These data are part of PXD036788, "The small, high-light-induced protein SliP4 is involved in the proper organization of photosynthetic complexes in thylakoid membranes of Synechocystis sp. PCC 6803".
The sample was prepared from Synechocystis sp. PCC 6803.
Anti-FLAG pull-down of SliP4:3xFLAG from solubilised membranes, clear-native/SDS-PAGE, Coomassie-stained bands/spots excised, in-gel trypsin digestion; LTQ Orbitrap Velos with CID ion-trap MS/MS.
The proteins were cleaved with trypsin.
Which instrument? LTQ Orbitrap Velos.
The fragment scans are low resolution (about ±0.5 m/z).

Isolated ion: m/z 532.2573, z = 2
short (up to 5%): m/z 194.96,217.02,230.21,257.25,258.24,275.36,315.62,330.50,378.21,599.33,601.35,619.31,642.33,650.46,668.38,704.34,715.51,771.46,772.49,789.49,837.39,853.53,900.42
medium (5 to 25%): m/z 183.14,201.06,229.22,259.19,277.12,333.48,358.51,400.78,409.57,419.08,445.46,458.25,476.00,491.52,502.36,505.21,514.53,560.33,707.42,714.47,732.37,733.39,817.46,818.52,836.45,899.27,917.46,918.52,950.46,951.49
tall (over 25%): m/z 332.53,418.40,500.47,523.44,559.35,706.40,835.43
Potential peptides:
* LDEM(+15.99)GGIGQK	0.99
PTMs: oxidation on M4 | Formula: C43H74N12O17S | Calculated monoisotopic mass: 1062.5016 Da | Precursor mass error: -1.4 ppm | Intensity explained: 63% | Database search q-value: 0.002 | Observed mass: 1062.500 Da | Cleavage: one end was not made by the enzyme | Order not fixed by the main ion series: none
Peak labels: parent-H2O^2 (523.44), y6 (559.35), y8 (835.43), y7 (706.40), y8^2 (418.40), b4 (505.21), y6 iso1 (560.33), b2 (229.22), b7 (732.37), y9 (950.46), y8 iso1 (836.45), y9^2 (476.00), y7 iso1 (707.42), y5 (502.36), b9 (917.46), y4 (445.46), y9 iso1 (951.49), b7 iso1 (733.39), y8-H2O (817.46), b8-H2O (771.46), b6 (619.31), a7 (704.34), b8 (789.49), y2-NH3 (258.24), y2 (275.36), b6-H2O (601.35), b8-H2O iso1 (772.49), y2-H2O (257.25)